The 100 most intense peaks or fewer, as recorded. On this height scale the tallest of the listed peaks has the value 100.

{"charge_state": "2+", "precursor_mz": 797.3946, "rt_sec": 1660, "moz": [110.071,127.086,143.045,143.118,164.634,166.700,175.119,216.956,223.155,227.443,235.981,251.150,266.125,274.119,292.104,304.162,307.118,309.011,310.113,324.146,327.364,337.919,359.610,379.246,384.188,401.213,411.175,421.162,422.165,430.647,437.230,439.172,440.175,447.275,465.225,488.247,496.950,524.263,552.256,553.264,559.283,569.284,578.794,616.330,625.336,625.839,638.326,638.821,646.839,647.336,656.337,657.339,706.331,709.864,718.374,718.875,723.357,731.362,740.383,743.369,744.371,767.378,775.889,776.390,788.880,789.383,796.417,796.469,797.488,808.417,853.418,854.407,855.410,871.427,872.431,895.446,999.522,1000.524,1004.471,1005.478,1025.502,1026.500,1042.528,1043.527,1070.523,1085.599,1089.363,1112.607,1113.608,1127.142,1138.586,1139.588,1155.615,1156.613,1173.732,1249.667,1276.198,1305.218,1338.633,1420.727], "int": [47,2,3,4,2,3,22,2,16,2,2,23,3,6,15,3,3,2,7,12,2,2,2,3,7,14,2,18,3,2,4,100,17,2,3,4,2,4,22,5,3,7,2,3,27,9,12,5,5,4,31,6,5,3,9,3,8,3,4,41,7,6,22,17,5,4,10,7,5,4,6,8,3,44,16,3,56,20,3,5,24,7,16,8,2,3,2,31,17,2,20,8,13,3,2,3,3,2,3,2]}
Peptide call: DWHLK[+43.0058]QSPASPER (prob. 0.99)
Chemical formula: C69H104N22O22; Calculated mass: 1592.7696 Da; Precursor error: +3.2 ppm; From protein: Keratin, type I cytoskeletal 13 (KRT13, P13646); Residues: 138-150; Measured neutral mass: 1592.775 Da; Order taken from the database: D1-W2
What each peak is:
- b3, 439.17
- Imm-H, 110.07
- y8, 871.43
- y7, 743.37
- y6, 656.34
- y9-NH3, 1025.50
- int. HL, 251.15
- b4, 552.26
- y1, 175.12
- y10-NH3, 1138.59
- b3-H2O, 421.16
- b3 isotope, 440.18
- y8 isotope, 872.43
- int. HL-CO, 223.16
- y9, 1042.53
- y3, 401.21
- y10, 1155.62
- y6-H2O, 638.33
- int. WH, 324.15
- y8-NH3, 854.41
- y10-NH3 isotope, 1139.59
- y9 isotope, 1043.53
- b5, 723.36
- y7 isotope, 744.37
- y3-NH3, 384.19
- y9-NH3 isotope, 1026.50
- y8-H2O, 853.42
- y6 isotope, 657.34
- a2, 274.12
- b4 isotope, 553.26
- y11(2+), 646.84
- parent-NH3(2+), 788.88
- b5-NH3, 706.33
- parent-NH3(2+) isotope, 789.38
- int. WHL, 437.23
- y4, 488.25
- y11(2+) isotope, 647.34
- a4, 524.26
- y8-NH3 isotope, 855.41
- y12-NH3(2+), 731.36
- b3-H2O isotope, 422.17
- y10 isotope, 1156.61
- y2, 304.16
- y5, 559.28
- a3, 411.18

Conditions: The sample was obtained from Homo sapiens. The sample: clinical group: histologically normal; time: adult; material: esophagus; extract: basic reversed-phase peptide fractionation; method: basic reversed-phase fractionation, LTQ Orbitrap Velos; fraction: 15. Protein digestion was performed with trypsin. Fragmentation technique: HCD.